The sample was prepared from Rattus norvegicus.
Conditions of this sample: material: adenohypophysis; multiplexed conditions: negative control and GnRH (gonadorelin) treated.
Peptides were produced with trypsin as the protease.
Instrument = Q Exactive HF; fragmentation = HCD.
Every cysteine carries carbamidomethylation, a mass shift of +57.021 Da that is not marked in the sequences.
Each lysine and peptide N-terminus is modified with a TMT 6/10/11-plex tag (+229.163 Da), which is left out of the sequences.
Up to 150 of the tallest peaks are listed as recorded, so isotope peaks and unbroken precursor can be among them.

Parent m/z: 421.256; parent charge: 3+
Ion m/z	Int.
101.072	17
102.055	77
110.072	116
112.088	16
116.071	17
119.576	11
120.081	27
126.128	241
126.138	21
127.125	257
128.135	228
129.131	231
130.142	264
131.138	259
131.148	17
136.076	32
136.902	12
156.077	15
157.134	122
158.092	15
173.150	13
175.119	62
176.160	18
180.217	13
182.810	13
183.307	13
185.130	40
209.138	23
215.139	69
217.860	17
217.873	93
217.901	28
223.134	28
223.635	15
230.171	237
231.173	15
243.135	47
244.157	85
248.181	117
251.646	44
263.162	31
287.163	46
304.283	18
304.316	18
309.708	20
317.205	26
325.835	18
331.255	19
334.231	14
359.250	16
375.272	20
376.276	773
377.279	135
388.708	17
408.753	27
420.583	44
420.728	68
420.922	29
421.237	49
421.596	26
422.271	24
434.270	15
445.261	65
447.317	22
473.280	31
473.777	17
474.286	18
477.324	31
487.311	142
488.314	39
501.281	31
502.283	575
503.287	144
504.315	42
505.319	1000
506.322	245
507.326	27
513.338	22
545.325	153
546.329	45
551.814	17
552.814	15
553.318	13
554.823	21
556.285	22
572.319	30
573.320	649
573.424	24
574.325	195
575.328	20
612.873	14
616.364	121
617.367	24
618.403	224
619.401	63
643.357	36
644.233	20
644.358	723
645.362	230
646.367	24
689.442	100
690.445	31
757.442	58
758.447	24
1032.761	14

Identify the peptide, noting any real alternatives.
SQGAALEK (prob. 0.99)

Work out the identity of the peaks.
101.072 [immonium Q] | 102.055 [immonium E] | 126.128 [tag reporter] | 127.125 [tag reporter] | 128.135 [tag reporter] | 129.131 [tag reporter] | 130.142 [tag reporter] | 131.138 [tag reporter] | 131.148 [tag reporter] | 157.134 [internal AL-CO] | 185.130 [internal AL] | 215.139 [internal LE-CO] | 230.171 [whole tag] | 231.173 [whole tag iso1] | 243.135 [internal LE] | 244.157 [y2-H2O 2+] | 309.708 [y3 2+] | 317.205 [b1] | 359.250 [y1-NH3] | 376.276 [y1] | 377.279 [y1 iso1] | 445.261 [b2] | 473.280 [y7 2+] | 487.311 [y2-H2O] | 488.314 [y2-H2O iso1] | 502.283 [b3] | 503.287 [b3 iso1] | 505.319 [y2] | 506.322 [y2 iso1] | 507.326 [y2 iso2] | 545.325 [a4] | 546.329 [a4 iso1] | 573.320 [b4] | 574.325 [b4 iso1] | 575.328 [b4 iso2] | 616.364 [a5] | 617.367 [a5 iso1] | 618.403 [y3] | 619.401 [y3 iso1] | 644.358 [b5] | 645.362 [b5 iso1] | 646.367 [b5 iso2] | 689.442 [y4] | 690.445 [y4 iso1] | 757.442 [b6] | 758.447 [b6 iso1]

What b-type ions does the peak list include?
b1, b2, b3, b4, b5 and b6.

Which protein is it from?
Malate dehydrogenase, cytoplasmic (Mdh1, O88989), residues 111 to 118.

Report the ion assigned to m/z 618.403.
m/z 618.403 is y3: the last 3 residues (LEK), charge 1+.